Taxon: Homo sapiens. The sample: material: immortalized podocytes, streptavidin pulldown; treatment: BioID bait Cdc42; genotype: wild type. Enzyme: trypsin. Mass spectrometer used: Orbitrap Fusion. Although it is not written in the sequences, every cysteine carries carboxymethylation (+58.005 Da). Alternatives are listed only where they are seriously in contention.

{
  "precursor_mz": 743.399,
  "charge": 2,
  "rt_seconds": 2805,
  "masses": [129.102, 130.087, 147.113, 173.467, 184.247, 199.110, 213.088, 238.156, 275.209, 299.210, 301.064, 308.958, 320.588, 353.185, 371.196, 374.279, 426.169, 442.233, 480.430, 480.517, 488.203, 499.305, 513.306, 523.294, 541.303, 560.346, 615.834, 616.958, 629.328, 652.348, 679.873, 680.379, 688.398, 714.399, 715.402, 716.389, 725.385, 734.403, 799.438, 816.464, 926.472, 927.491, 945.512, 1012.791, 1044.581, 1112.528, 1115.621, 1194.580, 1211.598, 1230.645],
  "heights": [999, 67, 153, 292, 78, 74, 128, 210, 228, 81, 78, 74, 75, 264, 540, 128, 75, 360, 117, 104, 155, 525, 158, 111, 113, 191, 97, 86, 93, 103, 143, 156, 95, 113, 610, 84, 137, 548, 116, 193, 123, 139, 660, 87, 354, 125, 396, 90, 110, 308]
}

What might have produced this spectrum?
{"[Formyl]-VKDAVEQQGEVKK": "fairly confident"}

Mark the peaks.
{"129.102": "y1-18", "130.087": "y1-17", "147.113": "y1", "238.156": "b2-18", "275.209": "y2", "353.185": "b3-18", "371.196": "b3", "374.279": "y3", "442.233": "b4", "513.306": "a5", "523.294": "b5-18", "541.303": "b5", "560.346": "y5", "615.834": "y11^2", "679.873": "y12^2", "680.379": "y12^2+i", "688.398": "y6", "734.403": "precursor-18^2", "799.438": "y7-17", "816.464": "y7", "926.472": "b8", "927.491": "y8-18", "945.512": "y8", "1044.581": "y9", "1112.528": "b10", "1115.621": "y10", "1194.580": "b11-17", "1211.598": "b11", "1230.645": "y11"}

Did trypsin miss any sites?
The enzyme failed to cut after K2 and K12, giving a count of 2.

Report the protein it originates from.
Cell growth-regulating nucleolar protein (LYAR, Q9NX58), residues 174 to 186.

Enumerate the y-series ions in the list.
y1, y2, y3, y5, y6, y7, y8, y9, y10, y11 and y12.

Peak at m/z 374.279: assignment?
The ion y3 accounts for m/z 374.279: the last 3 residues (VKK), charge 1+.